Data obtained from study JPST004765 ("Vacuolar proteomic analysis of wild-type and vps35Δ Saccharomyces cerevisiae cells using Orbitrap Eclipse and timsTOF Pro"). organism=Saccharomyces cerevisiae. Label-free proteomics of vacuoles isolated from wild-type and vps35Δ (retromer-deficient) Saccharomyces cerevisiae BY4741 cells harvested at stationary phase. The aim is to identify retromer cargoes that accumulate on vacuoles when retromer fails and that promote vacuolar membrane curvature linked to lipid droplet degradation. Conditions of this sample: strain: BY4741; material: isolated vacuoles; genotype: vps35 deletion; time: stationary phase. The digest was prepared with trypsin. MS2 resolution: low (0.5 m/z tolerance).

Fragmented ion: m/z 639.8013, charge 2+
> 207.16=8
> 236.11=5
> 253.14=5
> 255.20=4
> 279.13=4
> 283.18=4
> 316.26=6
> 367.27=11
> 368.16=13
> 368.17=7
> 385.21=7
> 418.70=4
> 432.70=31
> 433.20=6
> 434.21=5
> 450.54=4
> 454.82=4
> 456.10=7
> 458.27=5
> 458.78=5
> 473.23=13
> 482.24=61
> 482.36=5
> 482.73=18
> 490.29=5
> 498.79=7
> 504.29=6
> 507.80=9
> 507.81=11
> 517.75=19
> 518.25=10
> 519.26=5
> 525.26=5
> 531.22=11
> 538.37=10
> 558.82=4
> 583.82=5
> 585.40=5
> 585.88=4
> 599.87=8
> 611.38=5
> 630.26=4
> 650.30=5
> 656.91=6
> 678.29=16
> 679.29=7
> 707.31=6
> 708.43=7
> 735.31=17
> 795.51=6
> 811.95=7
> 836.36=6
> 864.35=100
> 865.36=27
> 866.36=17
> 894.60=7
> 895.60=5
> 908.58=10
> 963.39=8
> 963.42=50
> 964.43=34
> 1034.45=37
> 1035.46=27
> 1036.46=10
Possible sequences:
  DHDYFGEVALL (confidence 99%)
Modifications: none | Theoretical neutral mass: 1277.5928 Da | Mass error: -3.7 ppm | Backbone bonds with an ion: 8 of 10 | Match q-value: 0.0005 | From protein: cAMP-dependent protein kinase regulatory subunit (BCY1, P07278) | Species: Saccharomyces cerevisiae | Precursor neutral mass: 1277.588 Da | Specificity: one end was not made by the enzyme | Stretches of unproven order: D1-H2
Labelled peaks: [(316.26, "y3"), (253.14, "b2"), (368.16, "b3"), (531.22, "b4"), (678.29, "b5"), (735.31, "b6"), (864.35, "b7"), (432.70, "b7++"), (963.42, "b8"), (482.24, "b8++"), (1034.45, "b9"), (517.75, "b9++"), (650.30, "a5"), (707.31, "a6"), (836.36, "a7"), (679.29, "b5 13C"), (865.36, "b7 13C"), (964.43, "b8 13C"), (1035.46, "b9 13C")]